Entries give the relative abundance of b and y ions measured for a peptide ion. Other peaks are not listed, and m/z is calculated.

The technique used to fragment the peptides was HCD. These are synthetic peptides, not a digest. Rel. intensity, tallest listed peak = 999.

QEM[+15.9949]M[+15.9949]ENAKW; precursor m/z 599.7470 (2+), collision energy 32
205.097	852	y1
258.108	264	b2
333.192	999	y2
404.229	353	y3
405.144	88	b3
471.196	118	y7^2
497.702	235	b8^2
518.272	323	y4
647.315	323	y5
794.350	323	y6
941.386	235	y7

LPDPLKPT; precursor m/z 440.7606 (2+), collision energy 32
120.066	60	y1
211.144	330	b2
217.118	500	y2
278.179	280	y5^2
326.171	330	b3
335.692	20	y6^2
345.213	210	y3
384.219	779	y7^2
423.224	180	b4
458.297	30	y4
536.308	20	b5
555.350	999	y5
664.403	40	b6
670.377	200	y6
767.430	120	y7

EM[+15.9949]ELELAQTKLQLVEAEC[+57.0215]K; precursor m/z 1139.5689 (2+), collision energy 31
277.085	53	b2
307.143	999	y2
406.128	105	b3
436.186	315	y3
507.223	473	y4
519.212	105	b4
636.266	473	y5
648.255	158	b5
735.334	368	y6
832.376	105	b7
848.418	315	y7
976.477	158	y8
1089.561	473	y9
1217.656	263	y10
1318.703	263	y11
1446.762	263	y12
1517.799	368	y13

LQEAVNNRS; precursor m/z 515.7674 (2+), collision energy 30
106.050	20	y1
242.150	440	b2
371.193	100	b3
376.194	40	y3
442.230	40	b4
459.225	50	y8^2
490.237	250	y4
589.305	180	y5
660.342	330	y6
789.385	999	y7
917.444	40	y8